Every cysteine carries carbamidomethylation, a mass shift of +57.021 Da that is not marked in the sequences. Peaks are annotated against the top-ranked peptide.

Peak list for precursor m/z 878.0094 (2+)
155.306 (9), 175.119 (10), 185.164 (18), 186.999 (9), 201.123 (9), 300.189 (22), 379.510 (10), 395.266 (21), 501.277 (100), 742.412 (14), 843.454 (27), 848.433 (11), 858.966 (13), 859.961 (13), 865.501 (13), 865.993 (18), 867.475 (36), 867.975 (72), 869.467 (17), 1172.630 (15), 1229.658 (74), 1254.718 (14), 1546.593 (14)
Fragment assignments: y1 +R = 175.119, y4 +PTQ = 501.277, y6 +QI = 742.412, y7 +T = 843.454, y9 +SK(gg) = 1172.630, y10 +G = 1229.658, b3 +LVS = 300.189, b11 = 1254.718, b4-H2O = 395.266, a2 = 185.164, internal SL = 201.123
Call: LVSLIGSK(gg)TQIPTQR
Confidence: firm
PTMs: a diglycine remnant of ubiquitin on K8
Explained intensity: 58%
Backbone bonds with an ion: 7 of 14
Protein: Proteasome subunit alpha type-1 (PSMA1, P25786)
Organism: Homo sapiens
Order taken from the database: L1-S3, S7-K8, Q10-I11, P12-Q14

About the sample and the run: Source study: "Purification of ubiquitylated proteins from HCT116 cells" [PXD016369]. The sample was sourced from Homo sapiens. Sample conditions: strain: HCT116; material: cells; health: colon carcinoma; treatment: untreated; dose: 0 M; time: 0 min; extract: di-Gly peptide enrichment of TUBE-captured ubiquitylated proteins. The proteins were cleaved with trypsin. For these measurements the instrument was Q Exactive.